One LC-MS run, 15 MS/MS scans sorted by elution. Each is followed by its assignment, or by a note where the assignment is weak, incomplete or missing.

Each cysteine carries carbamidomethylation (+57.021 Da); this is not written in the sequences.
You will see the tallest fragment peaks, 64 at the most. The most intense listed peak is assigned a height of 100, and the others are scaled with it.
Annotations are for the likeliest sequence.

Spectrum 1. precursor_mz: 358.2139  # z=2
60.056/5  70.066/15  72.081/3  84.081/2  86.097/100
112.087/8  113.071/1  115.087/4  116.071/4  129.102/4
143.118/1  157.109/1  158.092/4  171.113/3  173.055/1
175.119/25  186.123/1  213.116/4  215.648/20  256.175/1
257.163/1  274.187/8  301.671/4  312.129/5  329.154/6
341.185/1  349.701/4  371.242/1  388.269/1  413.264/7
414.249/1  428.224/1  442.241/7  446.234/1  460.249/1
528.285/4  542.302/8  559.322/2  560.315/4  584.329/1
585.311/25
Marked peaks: y1 +R (175.119) | y2 +V (274.187) | b3 +KAG (257.163) | b5 +GQ (442.241) | y1-H2O (157.109) | y1-NH3 (158.092) | y2-H2O (256.175) | a5 (414.249) | precursor-NH3++ (349.701) | imm(V) (72.081) | imm(K-NH3) (84.081) | imm(R-NH3) (112.087)
Likeliest peptide: KAGGQVR
Match confidence: speculative, 30%
Runners-up: n/a

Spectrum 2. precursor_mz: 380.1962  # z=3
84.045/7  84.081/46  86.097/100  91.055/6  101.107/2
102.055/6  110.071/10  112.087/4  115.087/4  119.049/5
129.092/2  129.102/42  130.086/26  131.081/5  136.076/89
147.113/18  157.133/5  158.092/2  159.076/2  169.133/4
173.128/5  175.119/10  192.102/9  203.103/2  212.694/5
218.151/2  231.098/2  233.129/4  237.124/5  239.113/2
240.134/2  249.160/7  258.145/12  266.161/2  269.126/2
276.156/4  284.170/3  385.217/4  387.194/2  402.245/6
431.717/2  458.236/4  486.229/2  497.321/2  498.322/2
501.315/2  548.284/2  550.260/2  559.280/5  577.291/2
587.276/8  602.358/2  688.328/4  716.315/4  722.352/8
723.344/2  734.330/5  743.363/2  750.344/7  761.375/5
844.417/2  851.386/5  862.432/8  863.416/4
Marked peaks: y1 +K (147.113) | y2 +E (276.156) | y3++ +E (203.103) | y7 (862.432) | y7++ (431.717) | y1-H2O (129.102) | y1-NH3 (130.086) | y2-H2O (258.145) | y7-H2O (844.417) | a2 (249.160) | RVE internal (385.217) | SDRV internal (458.236) | imm(E-H2O) (84.045) | imm(K-NH3) (84.081) | imm(L/I) (86.097) | imm(K) (101.107) | imm(E) (102.055) | imm(R-NH3) (112.087) | imm(Y) (136.076)
Likeliest peptide: IYSDRVEEK
Match confidence: fair, 75%
Runners-up: n/a

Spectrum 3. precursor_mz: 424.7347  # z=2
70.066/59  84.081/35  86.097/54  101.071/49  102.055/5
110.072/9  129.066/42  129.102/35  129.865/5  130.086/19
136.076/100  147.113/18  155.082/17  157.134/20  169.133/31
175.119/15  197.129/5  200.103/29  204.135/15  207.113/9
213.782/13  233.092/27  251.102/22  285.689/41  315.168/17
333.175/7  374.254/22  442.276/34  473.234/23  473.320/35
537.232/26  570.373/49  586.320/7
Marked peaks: none
Likeliest peptide: unassigned

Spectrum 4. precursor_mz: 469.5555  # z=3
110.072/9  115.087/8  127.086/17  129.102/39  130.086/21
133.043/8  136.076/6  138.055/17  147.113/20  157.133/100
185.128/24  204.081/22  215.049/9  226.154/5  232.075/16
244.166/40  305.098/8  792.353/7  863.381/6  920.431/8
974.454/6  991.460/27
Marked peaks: y1 +K (147.113) | y7 (920.431) | y8 +A (991.460) | b2 +AL (185.128) | y1-H2O (129.102) | y1-NH3 (130.086) | a2 (157.133) | AC-CO internal (204.081) | AC internal (232.075) | imm(C(cam)) (133.043)
Likeliest peptide: ALACAQDRMNEK
Match confidence: good, 90%
Runners-up: n/a
Calculated monoisotopic mass: 1405.6442 Da
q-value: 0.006
Source protein: N5-carboxyaminoimidazole ribonucleotide synthase (purK, A0A1I7MV98)
Protein positions: 103-114
Residues whose order the peaks leave open: A1-L2, A3-C4, Q6-E11

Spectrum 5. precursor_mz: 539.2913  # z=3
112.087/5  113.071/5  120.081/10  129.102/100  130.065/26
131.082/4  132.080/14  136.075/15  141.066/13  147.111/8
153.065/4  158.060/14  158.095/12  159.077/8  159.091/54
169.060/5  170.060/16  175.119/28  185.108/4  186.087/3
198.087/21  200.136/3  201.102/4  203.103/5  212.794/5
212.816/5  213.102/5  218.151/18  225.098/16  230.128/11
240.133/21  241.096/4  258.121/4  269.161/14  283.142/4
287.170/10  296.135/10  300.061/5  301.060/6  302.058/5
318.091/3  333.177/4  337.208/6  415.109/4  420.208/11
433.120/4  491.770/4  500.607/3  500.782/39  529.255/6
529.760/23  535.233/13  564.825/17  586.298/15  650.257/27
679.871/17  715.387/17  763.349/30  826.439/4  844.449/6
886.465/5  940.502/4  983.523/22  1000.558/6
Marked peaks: none
Likeliest peptide: unassigned

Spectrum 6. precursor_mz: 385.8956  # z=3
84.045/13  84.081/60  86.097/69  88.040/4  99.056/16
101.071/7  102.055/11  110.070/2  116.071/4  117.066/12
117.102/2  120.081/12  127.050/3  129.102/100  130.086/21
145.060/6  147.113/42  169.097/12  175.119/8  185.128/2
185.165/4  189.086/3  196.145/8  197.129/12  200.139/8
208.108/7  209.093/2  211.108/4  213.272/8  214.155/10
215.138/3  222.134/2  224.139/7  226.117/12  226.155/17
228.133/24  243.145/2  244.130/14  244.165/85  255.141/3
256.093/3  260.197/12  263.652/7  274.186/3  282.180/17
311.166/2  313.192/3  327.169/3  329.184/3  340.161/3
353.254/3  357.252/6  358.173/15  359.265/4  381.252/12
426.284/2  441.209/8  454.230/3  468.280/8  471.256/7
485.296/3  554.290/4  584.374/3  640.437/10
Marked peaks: y1 +K (147.113) | y2 +P (244.165) | y3 +I (357.252) | y5 +VQ (584.374) | b2 +DK (244.130) | b3 +N (358.173) | b4 +L (471.256) | y1-H2O (129.102) | y1-NH3 (130.086) | y2-H2O (226.155) | y4-NH3 (468.280) | b2-H2O (226.117) | b3-H2O (340.161) | b4-NH3 (454.230) | b5-H2O (554.290) | a1 (88.040) | NLT internal (329.184) | imm(Q-NH3) (84.045) | imm(K-NH3) (84.081) | imm(L/I) (86.097) | imm(Q) (101.071)
Likeliest peptide: DKNLTVQIPK
Match confidence: firm, 98%
Runners-up: n/a
Calculated monoisotopic mass: 1154.6659 Da
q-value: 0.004
Source protein: Curved DNA-binding protein (SAMN04488557_2717, A0A1I7NQ40)
Protein positions: 166-175
Residues whose order the peaks leave open: D1-K2, V6-Q7

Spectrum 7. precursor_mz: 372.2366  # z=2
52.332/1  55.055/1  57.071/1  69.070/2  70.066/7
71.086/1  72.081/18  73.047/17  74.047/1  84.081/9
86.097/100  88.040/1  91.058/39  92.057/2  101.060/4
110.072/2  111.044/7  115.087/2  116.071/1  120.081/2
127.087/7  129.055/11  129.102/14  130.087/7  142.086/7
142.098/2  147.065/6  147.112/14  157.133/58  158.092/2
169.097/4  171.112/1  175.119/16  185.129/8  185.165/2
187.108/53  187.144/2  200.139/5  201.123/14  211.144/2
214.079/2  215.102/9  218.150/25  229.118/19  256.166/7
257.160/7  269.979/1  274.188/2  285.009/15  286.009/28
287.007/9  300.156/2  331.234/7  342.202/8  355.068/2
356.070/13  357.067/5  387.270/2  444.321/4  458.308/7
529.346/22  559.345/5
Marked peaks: y1 +K (147.112) | y2 +A (218.150) | y3 +I (331.234) | y4 +I (444.321) | y5 +D (559.345) | b2 +AI (185.129) | b3 +D (300.156) | y1-H2O (129.102) | y1-NH3 (130.087) | y2-H2O (200.139) | y2-NH3 (201.123) | a2 (157.133) | IDI internal (342.202) | imm(K-NH3) (84.081) | imm(L/I) (86.097) | imm(D) (88.040)
Likeliest peptide: AIDIIAK
Match confidence: fair, 75%
Runners-up: n/a

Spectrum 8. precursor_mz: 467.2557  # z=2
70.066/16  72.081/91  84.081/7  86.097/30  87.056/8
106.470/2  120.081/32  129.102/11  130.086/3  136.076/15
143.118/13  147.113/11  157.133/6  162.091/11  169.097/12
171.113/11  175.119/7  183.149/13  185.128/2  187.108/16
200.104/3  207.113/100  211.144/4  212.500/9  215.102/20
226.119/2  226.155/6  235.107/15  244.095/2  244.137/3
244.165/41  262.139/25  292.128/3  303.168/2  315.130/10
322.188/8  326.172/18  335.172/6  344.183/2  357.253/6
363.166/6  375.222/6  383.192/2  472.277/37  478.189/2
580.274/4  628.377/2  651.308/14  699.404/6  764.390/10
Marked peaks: y1 +K (147.113) | y2 +D (262.139) | y3 +L (375.222) | y4 +P (472.277) | y6 +NI (699.404) | b2 +SF (235.107) | y1-H2O (129.102) | y1-NH3 (130.086) | a2 (207.113) | IP-CO internal (183.149) | IP internal (211.144) | PLD internal (326.172) | imm(P) (70.066) | imm(K-NH3) (84.081) | imm(L/I) (86.097) | imm(N) (87.056) | imm(F) (120.081)
Likeliest peptide: SFNIPLDK
Match confidence: fair, 80%
Runners-up: n/a

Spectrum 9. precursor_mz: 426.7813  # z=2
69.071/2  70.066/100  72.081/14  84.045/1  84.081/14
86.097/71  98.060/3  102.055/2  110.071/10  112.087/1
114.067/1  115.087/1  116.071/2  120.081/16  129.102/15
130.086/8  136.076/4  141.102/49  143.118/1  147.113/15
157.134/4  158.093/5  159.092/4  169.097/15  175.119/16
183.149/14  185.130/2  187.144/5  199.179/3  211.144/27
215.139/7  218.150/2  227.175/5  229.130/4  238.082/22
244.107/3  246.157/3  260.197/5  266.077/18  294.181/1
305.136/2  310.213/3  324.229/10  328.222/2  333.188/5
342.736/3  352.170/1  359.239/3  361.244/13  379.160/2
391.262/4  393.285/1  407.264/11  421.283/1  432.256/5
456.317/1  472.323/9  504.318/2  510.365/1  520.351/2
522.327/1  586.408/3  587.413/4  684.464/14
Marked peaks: y1 +K (147.113) | y2 +L (260.197) | y3 +T (361.244) | y5 +LI (587.413) | y6 +P (684.464) | y6++ (342.736) | y7++ +P (391.262) | b2 +AP (169.097) | y1-H2O (129.102) | y1-NH3 (130.086) | y4-H2O (456.317) | a2 (141.102) | PL-CO internal (183.149) | IT-CO internal (187.144) | LI-CO internal (199.179) | PL internal (211.144) | IT internal (215.139) | LI internal (227.175) | LIT-H2O internal (310.213) | PLI internal (324.229) | LIT internal (328.222) | PPLI internal (421.283) | PPLIT internal (522.327) | imm(P) (70.066) | imm(K-NH3) (84.081) | imm(L/I) (86.097)
Likeliest peptide: APPLITLK
Match confidence: tentative, 45%
Runners-up: APPLLTLK, tentative, 45%

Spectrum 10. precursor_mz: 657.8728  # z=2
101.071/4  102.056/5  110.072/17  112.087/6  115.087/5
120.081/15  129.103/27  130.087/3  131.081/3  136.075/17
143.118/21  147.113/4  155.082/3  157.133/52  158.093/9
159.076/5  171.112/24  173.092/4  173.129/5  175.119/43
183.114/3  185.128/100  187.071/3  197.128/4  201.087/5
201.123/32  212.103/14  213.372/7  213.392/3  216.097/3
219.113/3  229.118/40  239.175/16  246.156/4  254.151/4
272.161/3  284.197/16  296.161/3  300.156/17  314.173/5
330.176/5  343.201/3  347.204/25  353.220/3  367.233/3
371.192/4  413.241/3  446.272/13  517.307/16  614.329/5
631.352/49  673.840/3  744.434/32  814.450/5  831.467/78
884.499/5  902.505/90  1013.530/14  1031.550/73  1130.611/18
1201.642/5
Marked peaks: y1 +K (147.113) | y8 (902.505) | y10 +EV (1130.611) | y11 +A (1201.642) | b2 +LA (185.128) | b3 +E (314.173) | b4 +V (413.241) | b8 (884.499) | y1-H2O (129.103) | y1-NH3 (130.087) | b3-H2O (296.161) | a2 (157.133) | AEV internal (300.156) | imm(E) (102.056) | imm(R-NH3) (112.087)
Likeliest peptide: LAEVSDRLNGIK
Match confidence: fair, 65%
Runners-up: n/a

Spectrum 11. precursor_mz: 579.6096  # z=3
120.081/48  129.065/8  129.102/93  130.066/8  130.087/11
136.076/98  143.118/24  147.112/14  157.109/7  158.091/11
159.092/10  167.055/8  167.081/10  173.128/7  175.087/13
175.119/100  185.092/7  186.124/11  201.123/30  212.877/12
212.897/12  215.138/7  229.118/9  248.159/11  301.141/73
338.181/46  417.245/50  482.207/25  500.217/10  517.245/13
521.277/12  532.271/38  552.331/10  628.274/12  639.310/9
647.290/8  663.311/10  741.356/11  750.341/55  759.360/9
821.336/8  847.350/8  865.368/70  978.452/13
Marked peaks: y1 +R (175.119) | y3 +IE (417.245) | y4 +D (532.271) | y5 +M (663.311) | y6 +S (750.341) | y7 +D (865.368) | y8 +L (978.452) | b6 (759.360) | y1-H2O (157.109) | y1-NH3 (158.091) | b4-H2O (500.217) | b5-H2O (628.274) | b6-H2O (741.356) | MKEQ internal (517.245)
Likeliest peptide: EMKEQILDSMDIER
Match confidence: firm, 98%
Runners-up: n/a
Calculated monoisotopic mass: 1735.8121 Da
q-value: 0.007
Source protein: Elongation factor 4 (lepA, A0A1I7MU48)
Protein positions: 38-51
Residues whose order the peaks leave open: E1-I6, I12-E13

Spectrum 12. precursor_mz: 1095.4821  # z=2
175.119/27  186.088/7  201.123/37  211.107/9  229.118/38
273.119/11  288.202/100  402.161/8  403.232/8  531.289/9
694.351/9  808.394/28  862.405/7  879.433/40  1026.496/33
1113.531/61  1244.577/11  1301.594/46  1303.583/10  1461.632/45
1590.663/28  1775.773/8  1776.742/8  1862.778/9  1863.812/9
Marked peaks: y1 +R (175.119) | y2 +I (288.202) | y3 +D (403.232) | y4 +Q (531.289) | y5 +Y (694.351) | y6 +N (808.394) | y7 +A (879.433) | y8 +F (1026.496) | y9 +S (1113.531) | y16 (1862.778) | b2 +EV (229.118) | y7-NH3 (862.405) | b2-H2O (211.107) | a2 (201.123) | GQ internal (186.088)
Likeliest peptide: EVVAGQECGM(ox)SFANYQDIR
Match confidence: firm, 99%
Runners-up: n/a
Calculated monoisotopic mass: 2188.9518 Da
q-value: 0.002
Source protein: Translation initiation factor IF-2 (infB, N0B8Q3)
Protein positions: 876-894
Residues whose order the peaks leave open: E1-V2, A4-M10

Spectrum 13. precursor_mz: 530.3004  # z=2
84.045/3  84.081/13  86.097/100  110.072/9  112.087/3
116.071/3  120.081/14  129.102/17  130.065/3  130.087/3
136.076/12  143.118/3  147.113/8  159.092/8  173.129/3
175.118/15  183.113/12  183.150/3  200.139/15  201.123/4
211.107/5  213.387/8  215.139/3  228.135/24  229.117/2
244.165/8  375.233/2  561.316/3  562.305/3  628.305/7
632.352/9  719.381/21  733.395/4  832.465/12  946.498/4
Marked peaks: y1 +R (175.118) | y3 +SI (375.233) | y4 +W (561.316) | y5 +A (632.352) | y6 +S (719.381) | y7 +I (832.465) | y8 +N (946.498) | b2 +IN (228.135) | b2-NH3 (211.107) | a2 (200.139) | IS-CO internal (173.129) | IS-H2O internal (183.113) | IS internal (201.123) | imm(L/I) (86.097) | imm(R-NH3) (112.087) | imm(W) (159.092)
Likeliest peptide: INISAWSIR
Match confidence: firm, 99%
Runners-up: n/a
Calculated monoisotopic mass: 1058.5873 Da
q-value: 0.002
Source protein: Acriflavin resistance protein (HYPDE_38128, N0BAK6)
Protein positions: 3-11
Residues whose order the peaks leave open: S7-I8

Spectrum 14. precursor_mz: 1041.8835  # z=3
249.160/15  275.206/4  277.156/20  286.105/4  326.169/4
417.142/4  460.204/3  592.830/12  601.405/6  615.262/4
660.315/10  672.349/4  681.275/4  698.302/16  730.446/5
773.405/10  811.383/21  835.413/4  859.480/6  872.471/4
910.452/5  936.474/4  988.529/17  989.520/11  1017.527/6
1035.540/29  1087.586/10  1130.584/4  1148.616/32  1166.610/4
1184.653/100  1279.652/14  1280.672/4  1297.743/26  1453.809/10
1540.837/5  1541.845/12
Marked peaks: none
Likeliest peptide: not identified

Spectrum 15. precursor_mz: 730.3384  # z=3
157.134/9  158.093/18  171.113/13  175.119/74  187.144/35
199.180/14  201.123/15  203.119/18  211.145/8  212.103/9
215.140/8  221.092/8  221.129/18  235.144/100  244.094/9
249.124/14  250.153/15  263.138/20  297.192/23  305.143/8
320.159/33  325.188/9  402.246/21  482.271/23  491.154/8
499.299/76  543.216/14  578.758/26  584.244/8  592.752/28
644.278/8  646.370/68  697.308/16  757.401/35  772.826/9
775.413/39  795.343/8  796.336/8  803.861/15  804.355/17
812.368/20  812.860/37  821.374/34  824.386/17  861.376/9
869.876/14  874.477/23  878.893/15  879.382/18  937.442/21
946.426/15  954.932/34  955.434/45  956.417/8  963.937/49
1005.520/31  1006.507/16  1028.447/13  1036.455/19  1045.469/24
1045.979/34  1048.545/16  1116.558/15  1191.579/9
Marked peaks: none
Likeliest peptide: unknown

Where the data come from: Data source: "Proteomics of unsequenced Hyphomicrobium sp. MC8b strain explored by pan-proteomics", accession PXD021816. The sample analysed here came from Hyphomicrobium sp. MC8b. Experimental condition: strain: MC8b; material: cells; medium: mineral minimal medium; time: exponential phase; genome: PRJEB40967. Proteolytic enzyme: trypsin. Spectra were acquired on Q Exactive HF.